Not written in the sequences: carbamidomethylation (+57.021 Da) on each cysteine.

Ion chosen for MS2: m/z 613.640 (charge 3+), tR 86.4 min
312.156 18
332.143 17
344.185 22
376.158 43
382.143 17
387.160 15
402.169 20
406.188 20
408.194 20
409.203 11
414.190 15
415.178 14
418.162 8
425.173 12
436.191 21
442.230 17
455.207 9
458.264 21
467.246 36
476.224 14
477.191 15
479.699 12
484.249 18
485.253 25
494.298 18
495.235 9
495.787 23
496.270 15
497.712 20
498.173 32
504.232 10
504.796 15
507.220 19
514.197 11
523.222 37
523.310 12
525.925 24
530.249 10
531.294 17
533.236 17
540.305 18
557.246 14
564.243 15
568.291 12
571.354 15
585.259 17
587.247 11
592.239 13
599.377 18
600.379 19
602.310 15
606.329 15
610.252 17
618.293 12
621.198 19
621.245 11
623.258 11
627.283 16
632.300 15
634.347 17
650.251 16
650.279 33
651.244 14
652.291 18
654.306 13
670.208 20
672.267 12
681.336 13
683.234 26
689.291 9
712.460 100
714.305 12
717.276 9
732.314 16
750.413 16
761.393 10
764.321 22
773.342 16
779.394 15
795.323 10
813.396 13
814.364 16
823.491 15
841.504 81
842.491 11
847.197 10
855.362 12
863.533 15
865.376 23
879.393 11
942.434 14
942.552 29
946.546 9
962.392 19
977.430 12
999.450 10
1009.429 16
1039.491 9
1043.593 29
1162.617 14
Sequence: DLM(ox)FSDATTELIELPK
How sure: 99%
Runners-up: none
Explained intensity: 26%; Bond coverage: 8 of 15; Neutral mass: 1837.898 Da; Residues the ladder does not order: D1-M3, D6-A7, I12-K16
Ions assigned: 312.156: b3-CH4SO, 332.143: internal-TTE, 376.158: b3, 382.143: internal-M(ox)FS, 408.194: internal-LM(ox)F, 523.222: b4, 592.239: b5-H2O, 599.377: y5, 606.329: y11-H2O++, 610.252: b5, 712.460: y6, 823.491: y7-H2O, 841.504: y7, 942.552: y8, 1043.593: y9

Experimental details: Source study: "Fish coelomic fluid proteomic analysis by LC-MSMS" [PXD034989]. Whole fluids stacked on NuPAGE gel and in-gel trypsin digested; HPLC fractions digested in solution. nanoLC on Aurora C18 column with 120 min (fluids) or 40 min (fractions) gradient, timsTOF Pro PASEF DDA. Proteolysis: trypsin. Analysis was carried out on timsTOF Pro.